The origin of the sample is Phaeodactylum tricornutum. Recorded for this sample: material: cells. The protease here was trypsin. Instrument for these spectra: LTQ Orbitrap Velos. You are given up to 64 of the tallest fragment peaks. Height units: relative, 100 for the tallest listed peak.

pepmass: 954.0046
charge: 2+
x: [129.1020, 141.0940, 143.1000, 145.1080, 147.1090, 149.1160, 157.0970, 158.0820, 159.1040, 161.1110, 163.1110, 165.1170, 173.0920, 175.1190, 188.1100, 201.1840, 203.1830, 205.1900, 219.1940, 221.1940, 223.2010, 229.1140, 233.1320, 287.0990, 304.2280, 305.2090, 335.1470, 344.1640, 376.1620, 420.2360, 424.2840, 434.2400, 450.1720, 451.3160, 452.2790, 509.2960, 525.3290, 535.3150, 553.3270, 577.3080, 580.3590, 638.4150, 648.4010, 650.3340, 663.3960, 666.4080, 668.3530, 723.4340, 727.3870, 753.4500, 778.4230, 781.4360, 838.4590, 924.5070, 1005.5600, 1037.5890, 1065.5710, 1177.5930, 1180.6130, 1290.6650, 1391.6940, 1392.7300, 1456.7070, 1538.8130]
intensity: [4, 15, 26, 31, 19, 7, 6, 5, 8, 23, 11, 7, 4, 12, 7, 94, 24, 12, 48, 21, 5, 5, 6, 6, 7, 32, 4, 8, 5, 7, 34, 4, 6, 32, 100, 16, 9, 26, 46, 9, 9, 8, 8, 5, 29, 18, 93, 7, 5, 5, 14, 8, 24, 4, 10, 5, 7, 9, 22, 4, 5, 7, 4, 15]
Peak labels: int(GDN) = 287.0990, whole tag = 305.2090, a1 = 424.2840, y1 = 451.3160, b1 = 452.2790, a2 = 525.3290, b2-H2O = 535.3150, b2 = 553.3270, y2 = 580.3590, a3 = 638.4150, b3-H2O = 648.4010, y3-CH4SO = 663.3960, b3 = 666.4080, b4 = 723.4340, y3 = 727.3870, y4-CH4SO = 778.4230, b5 = 838.4590, y8-CH4SO = 1177.5930, b8 = 1180.6130
Potential peptides:
1) (itraq8)-FTIGDNIDM(ox)EK(itraq8), 99%
Modifications: an iTRAQ 8-plex tag on the N-terminus, oxidation on M9 and an iTRAQ 8-plex tag on K11 | Calculated monoisotopic mass: 1905.9967 Da | Mass error: -1.1 ppm | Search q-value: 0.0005 | Protein: SHSP domain-containing protein (PTTT1_LOCUS29852, A0A8J9X3Q3) | Protein's organism: Phaeodactylum tricornutum | Precursor neutral mass: 1905.995 Da | Order not fixed by the main ion series: N6-D8